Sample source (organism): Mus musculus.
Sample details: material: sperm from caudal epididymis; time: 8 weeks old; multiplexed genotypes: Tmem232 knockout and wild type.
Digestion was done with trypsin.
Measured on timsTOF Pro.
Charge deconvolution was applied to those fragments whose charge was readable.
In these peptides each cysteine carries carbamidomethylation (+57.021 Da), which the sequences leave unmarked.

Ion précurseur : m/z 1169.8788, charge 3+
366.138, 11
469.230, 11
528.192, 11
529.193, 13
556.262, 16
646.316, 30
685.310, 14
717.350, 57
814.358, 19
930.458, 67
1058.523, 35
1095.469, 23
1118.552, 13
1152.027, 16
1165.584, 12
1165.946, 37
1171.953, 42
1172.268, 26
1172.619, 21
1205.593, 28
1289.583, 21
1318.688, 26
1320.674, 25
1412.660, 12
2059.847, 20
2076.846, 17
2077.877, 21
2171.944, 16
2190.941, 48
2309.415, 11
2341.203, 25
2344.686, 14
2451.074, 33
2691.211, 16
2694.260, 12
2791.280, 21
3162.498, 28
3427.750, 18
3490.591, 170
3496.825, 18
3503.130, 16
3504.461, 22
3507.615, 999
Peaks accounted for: 3507.62 (prec) | 930.46 (y8) | 717.35 (y6) | 1058.52 (y9) | 646.32 (y5) | 1205.59 (y10) | 3162.50 (y26) | 1318.69 (y11) | 1095.47 (b19^2) | 1289.58 (b22^2) | 2791.28 (b24) | 2059.85 (b18-NH3) | 814.36 (b8) | 2076.85 (b18) | 1152.03 (b20^2) | 2171.94 (b19-H2O) | 556.26 (b6) | 685.31 (b7) | 1118.55 (y18^2) | 2694.26 (y22) | 469.23 (int PLEE)
Possible sequences:
1. SSGNPLEESQDQCKCENLILFQNVANEEVR: fairly confident
Formula: C144H231N43O55S2
Mass error: +3.0 ppm
Explained intensity: 71%
Cleavages seen: 12 of 29
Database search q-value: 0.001
Organism: Mus musculus
Residues whose order the peaks leave open: S1-N4, P5-L6, S9-Q12, C13-L18, N23-V24, N26-R30